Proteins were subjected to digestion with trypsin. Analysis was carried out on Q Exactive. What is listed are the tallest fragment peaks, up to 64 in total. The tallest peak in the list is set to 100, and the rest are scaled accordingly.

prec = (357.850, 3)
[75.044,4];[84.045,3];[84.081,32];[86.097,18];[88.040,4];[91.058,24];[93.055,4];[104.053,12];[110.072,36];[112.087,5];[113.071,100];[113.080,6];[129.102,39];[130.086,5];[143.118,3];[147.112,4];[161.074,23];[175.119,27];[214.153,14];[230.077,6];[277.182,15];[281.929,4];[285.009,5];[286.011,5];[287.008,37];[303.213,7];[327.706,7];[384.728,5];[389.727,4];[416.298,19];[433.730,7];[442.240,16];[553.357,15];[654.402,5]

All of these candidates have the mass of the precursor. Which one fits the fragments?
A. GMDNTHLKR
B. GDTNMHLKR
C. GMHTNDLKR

Result: A, GMDNTHLKR. Count the b and y ions that match: 9 for A, 5 for B and 4 for C.

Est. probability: 0.99
Peak labels:
mz,ion
110.072,imm H
84.081,imm K-NH3
175.119,y1
161.074,a2
416.298,y3
86.097,imm L/I
442.240,y7 2+
277.182,y4 2+
553.357,y4
104.053,imm M
433.730,y7-NH3 2+
303.213,y2
327.706,y5 2+
230.077,internal DN
112.087,imm R-NH3
384.728,y6 2+
654.402,y5
88.040,imm D